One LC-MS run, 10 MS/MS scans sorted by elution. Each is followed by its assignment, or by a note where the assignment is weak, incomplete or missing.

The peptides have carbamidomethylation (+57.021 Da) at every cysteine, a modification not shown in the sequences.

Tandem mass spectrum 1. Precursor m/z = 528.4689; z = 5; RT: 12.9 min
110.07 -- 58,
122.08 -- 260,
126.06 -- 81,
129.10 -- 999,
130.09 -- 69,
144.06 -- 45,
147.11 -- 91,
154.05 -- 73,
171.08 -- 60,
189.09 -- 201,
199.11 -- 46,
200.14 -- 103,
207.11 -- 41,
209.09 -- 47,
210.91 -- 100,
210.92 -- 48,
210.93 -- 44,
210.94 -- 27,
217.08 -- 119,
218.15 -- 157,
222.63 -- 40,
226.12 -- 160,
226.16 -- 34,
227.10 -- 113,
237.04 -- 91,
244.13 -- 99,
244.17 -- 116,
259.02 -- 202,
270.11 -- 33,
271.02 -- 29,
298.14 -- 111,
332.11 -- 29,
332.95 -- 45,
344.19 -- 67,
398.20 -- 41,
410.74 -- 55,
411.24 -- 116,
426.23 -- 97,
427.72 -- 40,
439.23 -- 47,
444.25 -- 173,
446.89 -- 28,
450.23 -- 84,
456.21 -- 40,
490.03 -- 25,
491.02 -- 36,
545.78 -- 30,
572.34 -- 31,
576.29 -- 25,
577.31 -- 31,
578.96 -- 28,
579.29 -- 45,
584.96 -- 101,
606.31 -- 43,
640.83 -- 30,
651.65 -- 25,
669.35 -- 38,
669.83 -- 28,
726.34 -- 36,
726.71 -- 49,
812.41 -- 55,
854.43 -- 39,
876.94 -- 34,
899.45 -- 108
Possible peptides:
1) SEDKPEAKPGDKQEAKPDDKPEAK picked at isotope +1 0.55
2) PGDKQEAKPDDKPEAKSEDKPEAK picked at isotope +1 0.35
More than one peptide fits the precursor and some of the fragments.
Peak assignments for the leading candidate: 147.11 y1+, 218.15 y2+, 444.25 y4+, 222.63 y4++, 572.34 y5+, 344.19 y6++, 899.45 y8+, 450.23 y8++, 876.94 y16++, 584.96 y16+++, 726.71 y20+++, 217.08 b2+, 332.11 b3+, 129.10 y1-H2O+, 130.09 y1-NH3+, 200.14 y2-H2O+, 426.23 y4-H2O+, 669.35 y6-H2O+, 669.83 y12-NH3++, 189.09 a2+, 270.11 int. PGD, 298.14 int. PEA, 398.20 int. KPGD, 456.21 int. KPDD

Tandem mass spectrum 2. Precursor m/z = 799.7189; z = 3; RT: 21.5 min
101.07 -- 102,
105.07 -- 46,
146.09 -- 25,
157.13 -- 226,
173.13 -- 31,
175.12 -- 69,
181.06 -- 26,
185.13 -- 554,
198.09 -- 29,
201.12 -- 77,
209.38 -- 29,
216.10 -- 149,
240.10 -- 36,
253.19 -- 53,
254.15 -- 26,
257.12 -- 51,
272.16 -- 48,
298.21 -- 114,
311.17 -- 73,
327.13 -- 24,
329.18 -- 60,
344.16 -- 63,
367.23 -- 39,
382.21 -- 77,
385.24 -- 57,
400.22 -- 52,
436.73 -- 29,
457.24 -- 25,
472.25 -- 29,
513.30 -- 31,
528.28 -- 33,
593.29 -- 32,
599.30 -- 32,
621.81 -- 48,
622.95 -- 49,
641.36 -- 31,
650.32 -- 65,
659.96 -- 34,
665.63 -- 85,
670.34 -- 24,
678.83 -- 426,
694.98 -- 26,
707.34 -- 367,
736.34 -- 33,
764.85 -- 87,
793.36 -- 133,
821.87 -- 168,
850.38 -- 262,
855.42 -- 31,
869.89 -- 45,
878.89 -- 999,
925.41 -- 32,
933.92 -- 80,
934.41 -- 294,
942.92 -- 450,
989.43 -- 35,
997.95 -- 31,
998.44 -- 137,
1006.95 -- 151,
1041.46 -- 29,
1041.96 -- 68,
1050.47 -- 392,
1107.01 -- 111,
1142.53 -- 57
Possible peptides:
1) IALSQQGGGGDGGGGGGGAAGGAAGGGNRR 0.80
2) IALSQQGGGGGDGGGGGGAAGGAAGGGNRR 0.10
More than one peptide fits the precursor and some of the fragments.
Peak assignments for the leading candidate: 175.12 y1+, 436.73 y10++, 472.25 y11++, 593.29 y15++, 621.81 y16++, 650.32 y17++, 678.83 y18++, 707.34 y19++, 764.85 y20++, 793.36 y21++, 821.87 y22++, 850.38 y23++, 878.89 y24++, 942.92 y25++, 1006.95 y26++, 1050.47 y27++, 1107.01 y28++, 1142.53 y29++, 185.13 b2+, 298.21 b3+, 385.24 b4+, 513.30 b5+, 641.36 b6+, 599.30 y6-NH3+, 670.34 y7-NH3+, 855.42 y10-NH3+, 869.89 y24-H2O++, 933.92 y25-H2O++, 934.41 y25-NH3++, 997.95 y26-H2O++, 998.44 y26-NH3++, 1041.46 y27-H2O++, 1041.96 y27-NH3++, 367.23 b4-H2O+, 157.13 a2+, 173.13 int. LS-CO, 198.09 int. SQ-H2O, 201.12 int. LS, 216.10 int. SQ, 254.15 int. ALS-H2O, 257.12 int. QQ, 272.16 int. ALS, 311.17 int. LSQ-H2O, 329.18 int. LSQ, 344.16 int. SQQ, 400.22 int. ALSQ, 457.24 int. LSQQ, 101.07 immonium Q

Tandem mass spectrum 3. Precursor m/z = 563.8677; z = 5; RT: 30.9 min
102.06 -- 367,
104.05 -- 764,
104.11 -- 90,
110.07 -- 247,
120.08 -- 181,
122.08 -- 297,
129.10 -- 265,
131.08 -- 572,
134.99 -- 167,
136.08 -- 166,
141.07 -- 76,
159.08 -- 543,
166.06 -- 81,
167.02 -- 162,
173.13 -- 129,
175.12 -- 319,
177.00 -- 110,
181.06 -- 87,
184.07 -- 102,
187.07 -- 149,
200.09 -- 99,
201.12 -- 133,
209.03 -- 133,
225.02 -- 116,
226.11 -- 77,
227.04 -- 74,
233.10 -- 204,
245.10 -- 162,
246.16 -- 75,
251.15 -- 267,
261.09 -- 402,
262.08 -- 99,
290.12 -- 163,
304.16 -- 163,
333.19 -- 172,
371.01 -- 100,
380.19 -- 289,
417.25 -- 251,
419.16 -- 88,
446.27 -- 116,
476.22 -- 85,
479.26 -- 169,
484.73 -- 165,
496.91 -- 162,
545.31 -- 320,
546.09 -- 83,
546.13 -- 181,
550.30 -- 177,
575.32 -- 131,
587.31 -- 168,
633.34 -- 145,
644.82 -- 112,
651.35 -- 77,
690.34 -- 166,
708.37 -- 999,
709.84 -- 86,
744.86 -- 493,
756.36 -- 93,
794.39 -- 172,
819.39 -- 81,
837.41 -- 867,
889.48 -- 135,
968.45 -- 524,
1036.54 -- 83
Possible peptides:
1) IHEVATEGENM[+15.9949]VAEDHFAKDEIASR picked at isotope +1 0.98
Chemical formula: C118H184N34O44S
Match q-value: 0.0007
Peak assignments: 175.12 y1+, 333.19 y3+, 446.27 y4+, 575.32 y5+, 690.34 y6+, 889.48 y8+, 1036.54 y9+, 587.31 y10++, 644.82 y11++, 744.86 y13++, 496.91 y13+++, 794.39 y14++, 251.15 b2+, 380.19 b3+, 479.26 b4+, 550.30 b5+, 651.35 b6+, 837.41 b8+, 633.34 b6-H2O+, 131.08 int. AS-CO, 141.07 int. AS-H2O, 159.08 int. AS, 187.07 int. EG, 262.08 int. NM[+15.9949], 102.06 immonium E, 104.05 immonium M, 110.07 immonium H, 120.08 immonium F

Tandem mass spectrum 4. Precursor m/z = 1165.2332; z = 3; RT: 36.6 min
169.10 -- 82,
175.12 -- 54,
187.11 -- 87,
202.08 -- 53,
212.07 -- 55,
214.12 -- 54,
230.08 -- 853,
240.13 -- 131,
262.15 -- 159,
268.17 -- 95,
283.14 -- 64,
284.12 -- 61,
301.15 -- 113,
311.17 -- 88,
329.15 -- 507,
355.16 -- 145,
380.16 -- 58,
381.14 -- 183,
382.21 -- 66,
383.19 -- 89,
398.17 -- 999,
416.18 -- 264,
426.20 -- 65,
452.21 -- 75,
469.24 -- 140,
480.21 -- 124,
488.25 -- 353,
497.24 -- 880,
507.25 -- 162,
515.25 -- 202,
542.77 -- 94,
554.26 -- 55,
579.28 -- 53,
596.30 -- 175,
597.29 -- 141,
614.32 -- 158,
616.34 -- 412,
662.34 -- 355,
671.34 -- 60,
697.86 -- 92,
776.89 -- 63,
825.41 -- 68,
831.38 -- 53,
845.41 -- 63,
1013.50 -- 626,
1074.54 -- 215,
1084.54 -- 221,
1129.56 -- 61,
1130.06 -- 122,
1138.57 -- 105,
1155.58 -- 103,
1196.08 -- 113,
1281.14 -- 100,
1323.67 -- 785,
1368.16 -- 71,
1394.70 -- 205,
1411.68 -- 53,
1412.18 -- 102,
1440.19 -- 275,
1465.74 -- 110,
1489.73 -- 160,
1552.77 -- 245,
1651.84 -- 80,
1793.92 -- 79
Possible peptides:
1) DNVSVVGSSSGIDQPAADAAVSAAPAAAPANDKPESR picked at isotope +1 0.99
Chemical formula: C144H234N44O57
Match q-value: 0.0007
Peak assignments: 175.12 y1+, 262.15 y2+, 488.25 y4+, 616.34 y5+, 1013.50 y9+, 507.25 y9++, 1084.54 y10+, 542.77 y10++, 1155.58 y11+, 1323.67 y13+, 662.34 y13++, 1394.70 y14+, 697.86 y14++, 1465.74 y15+, 1552.77 y16+, 776.89 y16++, 1651.84 y17+, 1793.92 y19+, 1074.54 y23++, 1138.57 y24++, 1196.08 y25++, 1281.14 y27++, 1368.16 y29++, 1411.68 y30++, 1440.19 y31++, 1489.73 y32++, 230.08 b2+, 329.15 b3+, 416.18 b4+, 515.25 b5+, 614.32 b6+, 671.34 b7+, 845.41 b9+, 1129.56 y24-H2O++, 1130.06 y24-NH3++, 212.07 b2-H2O+, 398.17 b4-H2O+, 497.24 b5-H2O+, 596.30 b6-H2O+, 597.29 b6-NH3+, 202.08 a2+, 301.15 a3+, 169.10 int. PA, 187.11 int. VS, 214.12 int. NV, 240.13 int. PAA, 283.14 int. PAN, 311.17 int. AAPA, 355.16 int. PAAD, 426.20 int. PAADA, 1412.18 y30++ M+1

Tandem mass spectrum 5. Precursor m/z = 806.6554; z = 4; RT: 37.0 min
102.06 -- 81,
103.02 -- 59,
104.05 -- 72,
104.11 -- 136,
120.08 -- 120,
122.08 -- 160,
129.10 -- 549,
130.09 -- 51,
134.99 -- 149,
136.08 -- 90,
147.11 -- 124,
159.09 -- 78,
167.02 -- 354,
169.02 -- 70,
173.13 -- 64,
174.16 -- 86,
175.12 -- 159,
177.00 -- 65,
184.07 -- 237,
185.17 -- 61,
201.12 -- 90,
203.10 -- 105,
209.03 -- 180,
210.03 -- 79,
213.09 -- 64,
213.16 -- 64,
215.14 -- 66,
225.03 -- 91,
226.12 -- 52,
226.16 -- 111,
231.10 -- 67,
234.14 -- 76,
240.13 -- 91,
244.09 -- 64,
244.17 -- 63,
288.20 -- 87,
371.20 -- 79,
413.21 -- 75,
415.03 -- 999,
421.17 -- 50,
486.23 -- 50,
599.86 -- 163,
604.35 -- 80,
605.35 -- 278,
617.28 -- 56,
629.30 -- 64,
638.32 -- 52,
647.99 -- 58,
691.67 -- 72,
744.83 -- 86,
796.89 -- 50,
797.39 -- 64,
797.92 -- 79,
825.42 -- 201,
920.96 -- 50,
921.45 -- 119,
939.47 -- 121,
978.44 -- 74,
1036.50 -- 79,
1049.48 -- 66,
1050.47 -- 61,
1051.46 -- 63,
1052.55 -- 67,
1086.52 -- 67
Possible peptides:
1) TEKEEKPDEAPKPQFWMVINPNKDHSK picked at isotope +1 0.90
Chemical formula: C143H220N38O45S
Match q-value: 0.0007
Peak assignments: 147.11 y1+, 234.14 y2+, 371.20 y3+, 486.23 y4+, 825.42 y7+, 413.21 y7++, 939.47 y8+, 1052.55 y9+, 920.96 y15++, 231.10 b2+, 617.28 b5+, 1036.50 b17++, 129.10 y1-H2O+, 130.09 y1-NH3+, 921.45 y8-H2O+, 213.09 b2-H2O+, 203.10 a2+, 638.32 int. PDEAPK, 102.06 immonium E, 104.05 immonium M, 120.08 immonium F, 159.09 immonium W

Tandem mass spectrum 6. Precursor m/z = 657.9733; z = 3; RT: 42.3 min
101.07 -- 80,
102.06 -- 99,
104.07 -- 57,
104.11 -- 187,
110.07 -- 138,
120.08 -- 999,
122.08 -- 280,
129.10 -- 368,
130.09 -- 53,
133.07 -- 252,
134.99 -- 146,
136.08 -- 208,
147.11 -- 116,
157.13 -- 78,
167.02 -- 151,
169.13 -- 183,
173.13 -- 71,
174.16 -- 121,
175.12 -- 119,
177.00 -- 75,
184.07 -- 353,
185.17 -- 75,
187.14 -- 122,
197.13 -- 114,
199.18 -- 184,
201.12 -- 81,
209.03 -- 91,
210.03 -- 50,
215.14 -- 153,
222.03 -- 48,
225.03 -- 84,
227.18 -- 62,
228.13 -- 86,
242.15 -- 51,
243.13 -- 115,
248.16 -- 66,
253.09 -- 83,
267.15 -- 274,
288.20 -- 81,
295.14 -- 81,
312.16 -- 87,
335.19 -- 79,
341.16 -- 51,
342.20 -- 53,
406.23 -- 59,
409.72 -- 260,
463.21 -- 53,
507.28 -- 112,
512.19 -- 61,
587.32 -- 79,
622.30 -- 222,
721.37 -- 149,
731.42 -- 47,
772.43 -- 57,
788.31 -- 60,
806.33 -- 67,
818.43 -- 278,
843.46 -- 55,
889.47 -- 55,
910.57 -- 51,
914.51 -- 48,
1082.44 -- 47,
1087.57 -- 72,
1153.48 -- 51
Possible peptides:
1) FFMQHDFEAPVDTASTK picked at isotope +1 0.99
Chemical formula: C89H127N21O28S
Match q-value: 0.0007
Peak assignments: 147.11 y1+, 248.16 y2+, 335.19 y3+, 406.23 y4+, 507.28 y5+, 622.30 y6+, 721.37 y7+, 818.43 y8+, 409.72 y8++, 889.47 y9+, 295.14 b2+, 806.33 b6+, 1082.44 b8+, 1153.48 b9+, 129.10 y1-H2O+, 130.09 y1-NH3+, 267.15 a2+, 312.16 int. PVD, 512.19 int. MQHD, 101.07 immonium Q, 102.06 immonium E, 110.07 immonium H, 120.08 immonium F

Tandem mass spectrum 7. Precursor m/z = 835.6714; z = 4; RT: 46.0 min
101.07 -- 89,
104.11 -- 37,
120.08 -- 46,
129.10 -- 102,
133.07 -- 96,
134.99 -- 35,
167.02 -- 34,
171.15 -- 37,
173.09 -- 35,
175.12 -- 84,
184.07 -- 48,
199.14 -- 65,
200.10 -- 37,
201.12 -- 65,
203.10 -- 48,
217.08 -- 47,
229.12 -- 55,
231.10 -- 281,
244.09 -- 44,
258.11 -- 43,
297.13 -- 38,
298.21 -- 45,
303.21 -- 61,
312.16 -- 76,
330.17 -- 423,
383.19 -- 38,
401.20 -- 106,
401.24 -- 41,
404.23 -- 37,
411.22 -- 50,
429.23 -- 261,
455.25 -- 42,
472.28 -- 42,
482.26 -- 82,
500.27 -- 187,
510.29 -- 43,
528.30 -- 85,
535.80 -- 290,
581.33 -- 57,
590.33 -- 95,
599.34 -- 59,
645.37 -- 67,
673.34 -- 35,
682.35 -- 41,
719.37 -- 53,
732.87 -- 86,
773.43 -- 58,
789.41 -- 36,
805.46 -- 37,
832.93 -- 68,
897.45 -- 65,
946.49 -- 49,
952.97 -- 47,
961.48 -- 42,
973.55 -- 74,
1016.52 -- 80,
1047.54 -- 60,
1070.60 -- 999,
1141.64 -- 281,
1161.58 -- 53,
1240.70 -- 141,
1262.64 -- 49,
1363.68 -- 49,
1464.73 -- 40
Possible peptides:
1) KFQQLQQDLDTAQESLTTTNTNLEGTEKR picked at isotope +2 0.99
Chemical formula: C139H229N41O54
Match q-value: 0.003
Peak assignments: 175.12 y1+, 303.21 y2+, 590.33 y5+, 719.37 y6+, 946.49 y8+, 1047.54 y9+, 1161.58 y10+, 1262.64 y11+, 1363.68 y12+, 682.35 y12++, 1464.73 y13+, 732.87 y13++, 789.41 y14++, 832.93 y15++, 897.45 y16++, 961.48 y17++, 404.23 b3+, 645.37 b5+, 773.43 b6+, 1016.52 b8+, 673.34 b11++, 952.97 y17-NH3++, 312.16 int. LDT-H2O, 330.17 int. LDT, 401.20 int. LDTA, 101.07 immonium Q, 120.08 immonium F

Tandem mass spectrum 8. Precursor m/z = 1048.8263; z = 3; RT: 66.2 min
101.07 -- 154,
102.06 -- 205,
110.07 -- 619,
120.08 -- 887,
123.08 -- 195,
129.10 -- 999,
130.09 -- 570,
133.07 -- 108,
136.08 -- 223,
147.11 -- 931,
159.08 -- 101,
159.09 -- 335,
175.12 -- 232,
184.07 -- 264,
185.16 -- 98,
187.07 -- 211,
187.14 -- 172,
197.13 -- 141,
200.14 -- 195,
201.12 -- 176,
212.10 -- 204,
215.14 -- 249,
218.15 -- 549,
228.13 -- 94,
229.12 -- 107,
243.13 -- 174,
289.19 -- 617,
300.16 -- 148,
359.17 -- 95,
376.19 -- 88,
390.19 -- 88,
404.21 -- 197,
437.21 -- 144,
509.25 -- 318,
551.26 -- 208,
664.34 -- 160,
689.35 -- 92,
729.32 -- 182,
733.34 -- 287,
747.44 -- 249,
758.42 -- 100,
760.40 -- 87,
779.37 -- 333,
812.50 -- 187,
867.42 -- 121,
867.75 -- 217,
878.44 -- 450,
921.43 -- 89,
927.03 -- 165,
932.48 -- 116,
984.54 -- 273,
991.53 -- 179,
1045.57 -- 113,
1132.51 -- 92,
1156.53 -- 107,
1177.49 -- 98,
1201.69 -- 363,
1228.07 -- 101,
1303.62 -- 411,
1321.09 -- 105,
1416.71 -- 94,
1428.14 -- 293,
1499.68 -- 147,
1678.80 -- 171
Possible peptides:
1) GEIEDIREVFDLFDFWDGRDGEVDAAK picked at isotope +1 0.99
Chemical formula: C140H203N35O48
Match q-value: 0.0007
Peak assignments: 147.11 y1+, 218.15 y2+, 289.19 y3+, 404.21 y4+, 689.35 y7+, 509.25 y10++, 733.34 y13++, 187.07 b2+, 300.16 b3+, 1303.62 b11+, 1416.71 b12+, 1678.80 b14+, 1228.07 b20++, 1321.09 b22++, 1428.14 b24++, 129.10 y1-H2O+, 130.09 y1-NH3+, 200.14 y2-H2O+, 201.12 y2-NH3+, 159.08 a2+, 215.14 int. EI-CO, 229.12 int. DI, 243.13 int. EI, 102.06 immonium E, 120.08 immonium F, 159.09 immonium W

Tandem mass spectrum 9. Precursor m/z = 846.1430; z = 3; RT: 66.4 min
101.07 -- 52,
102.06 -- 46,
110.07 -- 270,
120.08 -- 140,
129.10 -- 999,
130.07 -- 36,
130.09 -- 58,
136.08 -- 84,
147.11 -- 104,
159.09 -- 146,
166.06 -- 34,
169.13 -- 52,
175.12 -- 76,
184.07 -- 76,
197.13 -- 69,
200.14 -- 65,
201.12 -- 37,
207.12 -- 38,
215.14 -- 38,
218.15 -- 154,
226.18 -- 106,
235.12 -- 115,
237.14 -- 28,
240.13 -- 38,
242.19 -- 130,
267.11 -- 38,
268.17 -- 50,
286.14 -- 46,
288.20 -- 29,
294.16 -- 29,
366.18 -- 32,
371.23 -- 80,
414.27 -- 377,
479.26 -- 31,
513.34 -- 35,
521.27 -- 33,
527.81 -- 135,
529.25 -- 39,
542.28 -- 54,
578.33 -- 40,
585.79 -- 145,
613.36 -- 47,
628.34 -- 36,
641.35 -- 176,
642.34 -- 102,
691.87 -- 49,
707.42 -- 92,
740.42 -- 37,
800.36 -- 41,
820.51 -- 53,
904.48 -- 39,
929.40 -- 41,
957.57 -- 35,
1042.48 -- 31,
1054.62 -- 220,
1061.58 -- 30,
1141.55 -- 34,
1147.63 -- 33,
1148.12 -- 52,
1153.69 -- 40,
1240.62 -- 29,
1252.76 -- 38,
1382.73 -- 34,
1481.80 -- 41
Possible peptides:
1) LKESAFEVHEIVVPHIGHVPVAK picked at isotope +1 0.99
Chemical formula: C118H187N31O31
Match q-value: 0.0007
Peak assignments: 147.11 y1+, 218.15 y2+, 414.27 y4+, 513.34 y5+, 707.42 y7+, 820.51 y8+, 957.57 y9+, 1054.62 y10+, 527.81 y10++, 1153.69 y11+, 1252.76 y12+, 1147.63 y21++, 242.19 b2+, 371.23 b3+, 904.48 b8+, 521.27 b9++, 585.79 b10++, 642.34 b11++, 1382.73 b12+, 691.87 b12++, 1481.80 b13+, 1061.58 b19++, 129.10 y1-H2O+, 130.09 y1-NH3+, 200.14 y2-H2O+, 201.12 y2-NH3+, 169.13 int. VP-CO, 197.13 int. VP, 207.12 int. PH-CO, 235.12 int. PH, 237.14 int. VH, 267.11 int. HE, 268.17 int. PVA, 294.16 int. GHV, 366.18 int. EVH, 479.26 int. VHEI, 542.28 int. PHIGH, 641.35 int. PHIGHV, 102.06 immonium E, 110.07 immonium H, 120.08 immonium F, 1148.12 y21++ M+1

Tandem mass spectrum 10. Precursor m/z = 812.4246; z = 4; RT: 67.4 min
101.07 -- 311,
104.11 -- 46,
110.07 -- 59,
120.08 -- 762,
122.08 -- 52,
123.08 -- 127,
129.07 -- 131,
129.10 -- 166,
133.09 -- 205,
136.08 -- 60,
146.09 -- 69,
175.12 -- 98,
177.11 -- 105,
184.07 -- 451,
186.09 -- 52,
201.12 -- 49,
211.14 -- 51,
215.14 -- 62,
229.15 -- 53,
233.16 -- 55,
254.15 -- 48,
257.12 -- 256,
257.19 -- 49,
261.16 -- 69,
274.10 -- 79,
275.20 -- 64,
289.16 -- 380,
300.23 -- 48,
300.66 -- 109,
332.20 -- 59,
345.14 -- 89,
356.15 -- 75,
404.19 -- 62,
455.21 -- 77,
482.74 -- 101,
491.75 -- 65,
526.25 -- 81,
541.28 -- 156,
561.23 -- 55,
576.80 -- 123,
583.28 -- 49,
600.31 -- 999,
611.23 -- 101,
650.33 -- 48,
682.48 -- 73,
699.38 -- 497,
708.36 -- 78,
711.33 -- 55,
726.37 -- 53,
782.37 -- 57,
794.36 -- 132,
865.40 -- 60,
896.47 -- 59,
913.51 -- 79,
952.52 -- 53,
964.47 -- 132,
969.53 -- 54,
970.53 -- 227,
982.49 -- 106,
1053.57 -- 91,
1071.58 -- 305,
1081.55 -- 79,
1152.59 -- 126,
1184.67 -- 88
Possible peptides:
1) AGQPEEVATVVAFLASDAASFITGTIVPVDGGR picked at isotope +1 0.99
Chemical formula: C144H229N37O48
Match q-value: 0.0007
Peak assignments: 175.12 y1+, 289.16 y3+, 404.19 y4+, 600.31 y6+, 300.66 y6++, 699.38 y7+, 913.51 y9+, 970.53 y10+, 1071.58 y11+, 1184.67 y12+, 129.07 b2+, 257.12 b3+, 711.33 b7+, 782.37 b8+, 982.49 b10+, 1081.55 b11+, 1152.59 b12+, 583.28 y6-NH3+, 952.52 y10-H2O+, 1053.57 y11-H2O+, 865.40 b9-H2O+, 964.47 b10-H2O+, 101.07 a2+, 186.09 int. GQ, 201.12 int. TV, 215.14 int. IT, 233.16 int. FL-CO, 261.16 int. FL, 274.10 int. ASD, 332.20 int. AFL, 345.14 int. ASDA, 356.15 int. PEE, 455.21 int. PEEV, 526.25 int. PEEVA, 120.08 immonium F

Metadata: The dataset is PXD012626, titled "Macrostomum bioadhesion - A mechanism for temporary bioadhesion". The sample is from Macrostomum lignano. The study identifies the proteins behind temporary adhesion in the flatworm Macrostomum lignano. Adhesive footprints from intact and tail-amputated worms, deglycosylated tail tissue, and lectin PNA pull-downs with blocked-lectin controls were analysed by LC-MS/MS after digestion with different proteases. Conditions of this sample: strain: DV1. For digestion, trypsin was used. Acquired on Q Exactive with HCD.